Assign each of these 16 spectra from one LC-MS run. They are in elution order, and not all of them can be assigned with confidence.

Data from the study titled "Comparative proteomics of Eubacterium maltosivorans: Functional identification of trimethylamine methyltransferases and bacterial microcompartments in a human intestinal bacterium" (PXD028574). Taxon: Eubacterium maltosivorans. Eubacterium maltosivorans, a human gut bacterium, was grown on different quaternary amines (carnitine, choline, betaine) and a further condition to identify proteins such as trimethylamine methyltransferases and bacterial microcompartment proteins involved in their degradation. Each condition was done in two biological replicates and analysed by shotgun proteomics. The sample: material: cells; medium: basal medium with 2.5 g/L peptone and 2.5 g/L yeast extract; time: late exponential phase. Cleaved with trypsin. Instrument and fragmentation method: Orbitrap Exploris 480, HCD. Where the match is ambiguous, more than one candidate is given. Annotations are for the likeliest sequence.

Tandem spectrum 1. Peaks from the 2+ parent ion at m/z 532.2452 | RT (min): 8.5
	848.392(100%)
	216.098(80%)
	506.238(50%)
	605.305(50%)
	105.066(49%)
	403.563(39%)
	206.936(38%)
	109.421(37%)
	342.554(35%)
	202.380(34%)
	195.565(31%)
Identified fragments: y7 848.392, b2 216.098, y4 506.238, y5 605.305
Interpretation: SQNEVEAMR - 0.90

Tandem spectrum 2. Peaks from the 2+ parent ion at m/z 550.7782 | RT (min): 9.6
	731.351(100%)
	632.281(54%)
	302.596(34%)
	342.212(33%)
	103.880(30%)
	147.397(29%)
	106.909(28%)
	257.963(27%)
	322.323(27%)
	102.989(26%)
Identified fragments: y7 731.351, y6 632.281
Interpretation: GAAGIVGCNNPK - 0.60

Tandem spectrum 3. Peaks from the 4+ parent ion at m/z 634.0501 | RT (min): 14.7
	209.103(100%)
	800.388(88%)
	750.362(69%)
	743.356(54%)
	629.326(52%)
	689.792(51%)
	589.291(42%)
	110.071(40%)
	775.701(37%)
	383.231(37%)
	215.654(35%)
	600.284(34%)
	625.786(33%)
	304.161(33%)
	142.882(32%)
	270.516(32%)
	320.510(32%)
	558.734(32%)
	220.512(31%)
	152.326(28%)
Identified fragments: b2 209.103, y7 800.388, y14(2+) 750.362, y6 743.356, y5 629.326, b13(2+) 689.792, y16(3+) 589.291, H immonium 110.071, y21(3+) 775.701, y2 304.161
Interpretation: AHTEESIHESGAEVQKGNPVEER - 0.90

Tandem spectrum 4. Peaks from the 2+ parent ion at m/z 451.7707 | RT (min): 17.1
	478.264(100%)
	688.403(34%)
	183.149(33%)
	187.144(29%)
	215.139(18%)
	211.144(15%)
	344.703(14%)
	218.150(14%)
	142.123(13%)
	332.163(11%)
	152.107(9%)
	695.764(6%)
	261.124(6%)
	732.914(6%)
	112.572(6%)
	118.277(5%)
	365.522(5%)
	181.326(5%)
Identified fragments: y4 478.264, y6 688.403, int. PI-28 183.149, a2 187.144, b2 215.139, int. PI 211.144, y6(2+) 344.703, y2 218.150, int. PYA 332.163, int. PY 261.124
Interpretation: LTPIPYAK - 0.90

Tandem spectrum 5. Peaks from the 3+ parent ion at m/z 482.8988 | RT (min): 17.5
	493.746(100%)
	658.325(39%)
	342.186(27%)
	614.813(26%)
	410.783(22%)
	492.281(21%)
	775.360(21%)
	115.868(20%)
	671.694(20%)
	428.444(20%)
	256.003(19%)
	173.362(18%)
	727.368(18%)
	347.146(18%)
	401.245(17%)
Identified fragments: y8(2+) 493.746, y11(2+) 658.325, y10(2+) 614.813
Interpretation: MSLEPMNPSERR - 0.90

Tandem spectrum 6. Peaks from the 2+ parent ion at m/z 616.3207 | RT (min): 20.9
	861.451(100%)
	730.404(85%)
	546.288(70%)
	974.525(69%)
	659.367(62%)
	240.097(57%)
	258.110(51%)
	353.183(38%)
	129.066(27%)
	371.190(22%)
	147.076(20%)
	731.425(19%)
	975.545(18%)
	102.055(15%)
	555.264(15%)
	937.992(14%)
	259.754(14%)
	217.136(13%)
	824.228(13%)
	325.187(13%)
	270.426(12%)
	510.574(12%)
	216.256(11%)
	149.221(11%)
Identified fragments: y8 861.451, y7 730.404, y5 546.288, y9 974.525, y6 659.367, b2-18 240.097, b2 258.110, b3-18 353.183, b3 371.190, a1 102.055, b5-18 555.264
Interpretation: EQIMAIGENVK - 0.99

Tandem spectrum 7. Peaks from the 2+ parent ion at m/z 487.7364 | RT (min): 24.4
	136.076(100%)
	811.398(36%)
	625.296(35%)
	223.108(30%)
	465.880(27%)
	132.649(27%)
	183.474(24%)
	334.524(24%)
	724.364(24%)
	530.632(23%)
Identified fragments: Y immonium 136.076, y7 811.398, y5 625.296, a2 223.108, y6 724.364
Interpretation: YSVMEFAK - 0.90

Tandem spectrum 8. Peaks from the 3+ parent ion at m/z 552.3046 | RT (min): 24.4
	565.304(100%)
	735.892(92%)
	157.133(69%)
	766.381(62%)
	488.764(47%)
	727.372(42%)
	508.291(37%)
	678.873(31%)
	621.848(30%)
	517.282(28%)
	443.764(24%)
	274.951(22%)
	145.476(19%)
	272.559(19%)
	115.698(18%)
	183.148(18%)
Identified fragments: y11(2+) 565.304, y14(2+) 735.892, a2 157.133, y14-17(2+) 727.372, y10(2+) 508.291, y13(2+) 678.873, y12(2+) 621.848, y9(2+) 443.764
Interpretation: ALNNLNESLGGLRAGR - 0.90

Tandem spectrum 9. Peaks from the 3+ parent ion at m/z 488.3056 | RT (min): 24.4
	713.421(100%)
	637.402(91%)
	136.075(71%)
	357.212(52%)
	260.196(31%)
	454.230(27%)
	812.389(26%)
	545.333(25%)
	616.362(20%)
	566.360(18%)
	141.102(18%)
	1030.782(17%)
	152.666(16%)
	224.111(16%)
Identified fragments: y7 713.421, b7 637.402, y7(2+) 357.212, y2 260.196, int. PAGVE 454.230, y5 545.333, y6 616.362, b6 566.360, b3-18(2+) 141.102
Interpretation: IGKAPVAIPAGVEIK - 0.90

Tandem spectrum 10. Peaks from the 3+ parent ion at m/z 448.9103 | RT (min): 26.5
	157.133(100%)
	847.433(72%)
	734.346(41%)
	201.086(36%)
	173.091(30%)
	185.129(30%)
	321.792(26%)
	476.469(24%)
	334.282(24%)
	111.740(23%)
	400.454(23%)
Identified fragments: a2 157.133, y7 847.433, y6 734.346, int. AE 201.086, int. AE-28 173.091, b2 185.129
Interpretation: ALAEILTEHGYK - 0.90

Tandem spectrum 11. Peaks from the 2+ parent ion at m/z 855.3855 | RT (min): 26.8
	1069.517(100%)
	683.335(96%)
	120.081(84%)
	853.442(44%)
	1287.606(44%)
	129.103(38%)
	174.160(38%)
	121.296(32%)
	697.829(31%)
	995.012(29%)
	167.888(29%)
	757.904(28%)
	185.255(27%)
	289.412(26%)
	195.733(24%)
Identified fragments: y11 1069.517, y7 683.335, F immonium 120.081, y9 853.442, y13 1287.606, y1-18 129.103
Interpretation: TSFSSMSEAVGSYTAGK - 0.90

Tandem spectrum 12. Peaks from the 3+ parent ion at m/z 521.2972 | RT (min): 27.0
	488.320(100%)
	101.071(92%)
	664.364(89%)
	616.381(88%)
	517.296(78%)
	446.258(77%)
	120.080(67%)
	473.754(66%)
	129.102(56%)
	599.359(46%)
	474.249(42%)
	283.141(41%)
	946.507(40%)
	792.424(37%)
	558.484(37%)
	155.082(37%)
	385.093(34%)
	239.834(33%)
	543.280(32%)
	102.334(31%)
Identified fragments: b4 488.320, Q immonium 101.071, y6 664.364, b5 616.381, y5 517.296, y4 446.258, F immonium 120.080, y9(2+) 473.754, y1-18 129.102, b5-17 599.359, int. QPG 283.141, y9 946.507, y7 792.424, int. PG 155.082
Interpretation: KFLVQPGQFAAVEK - 0.90

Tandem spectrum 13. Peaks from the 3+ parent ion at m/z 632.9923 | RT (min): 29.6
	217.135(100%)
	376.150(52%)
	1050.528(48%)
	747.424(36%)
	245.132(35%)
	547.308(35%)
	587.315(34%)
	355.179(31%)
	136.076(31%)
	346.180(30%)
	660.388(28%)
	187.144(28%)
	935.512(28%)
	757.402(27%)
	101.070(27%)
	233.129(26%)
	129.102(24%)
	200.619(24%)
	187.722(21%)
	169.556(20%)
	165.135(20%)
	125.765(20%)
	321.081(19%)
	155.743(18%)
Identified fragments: a2 217.135, int. PYD 376.150, y10 1050.528, y7 747.424, b2 245.132, y5 547.308, b5 587.315, Y immonium 136.076, b3 346.180, y6 660.388, y9 935.512, Q immonium 101.070, y1-18 129.102
Interpretation: MITIQPYDSTSISAIEK - 0.99

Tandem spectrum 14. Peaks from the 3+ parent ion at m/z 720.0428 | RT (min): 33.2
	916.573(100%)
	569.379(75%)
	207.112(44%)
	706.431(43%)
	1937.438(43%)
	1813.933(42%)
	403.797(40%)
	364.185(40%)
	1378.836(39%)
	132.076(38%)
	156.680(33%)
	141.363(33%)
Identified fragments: y8 916.573, y5 569.379, y6 706.431, int. SYL 364.185
Interpretation: MNQEVSYLYNPLHPAILR - 0.60

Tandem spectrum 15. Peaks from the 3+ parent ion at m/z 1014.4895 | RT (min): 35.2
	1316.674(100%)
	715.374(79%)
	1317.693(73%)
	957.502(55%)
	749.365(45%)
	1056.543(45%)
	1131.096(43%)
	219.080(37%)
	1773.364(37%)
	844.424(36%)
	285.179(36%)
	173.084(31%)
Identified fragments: y7 715.374, y9 957.502, y20(2+) 1131.096, a2 219.080, y8 844.424
Interpretation: DMQYQDPVTNEKYLPYVIEPSLGADR - 0.60

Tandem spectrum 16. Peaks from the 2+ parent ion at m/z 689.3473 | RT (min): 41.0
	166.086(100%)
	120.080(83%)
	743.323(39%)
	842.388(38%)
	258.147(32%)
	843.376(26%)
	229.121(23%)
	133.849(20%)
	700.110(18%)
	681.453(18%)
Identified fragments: y1 166.086, F immonium 120.080, b7 743.323, b8 842.388, int. ISG 258.147, b2 229.121
Interpretation: IDVDENGVISGLF - 0.90